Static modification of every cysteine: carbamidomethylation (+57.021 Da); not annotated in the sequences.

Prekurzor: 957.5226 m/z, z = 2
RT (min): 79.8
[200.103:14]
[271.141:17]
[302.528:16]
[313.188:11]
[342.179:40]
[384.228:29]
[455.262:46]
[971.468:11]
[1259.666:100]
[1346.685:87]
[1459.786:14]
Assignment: AGAIAALSPIMSEVKDAAAK
Probability correct: 0.90
Modifications: none
Chemical formula: C83H144N22O27S
Mass error: +0.8 ppm
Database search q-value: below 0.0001
Stretches of unproven order: A1-A3, P9-K20
Marked peaks:
* 1259.666 = y(12)
* 1346.685 = y(13)
* 1459.786 = y(14)
* 200.103 = b(3)
* 313.188 = b(4)
* 384.228 = b(5)
* 455.262 = b(6)

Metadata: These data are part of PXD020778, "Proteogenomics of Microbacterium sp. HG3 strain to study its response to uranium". Species sampled: Microbacterium sp. Cleaved with trypsin. Note that the instrument was Q Exactive HF.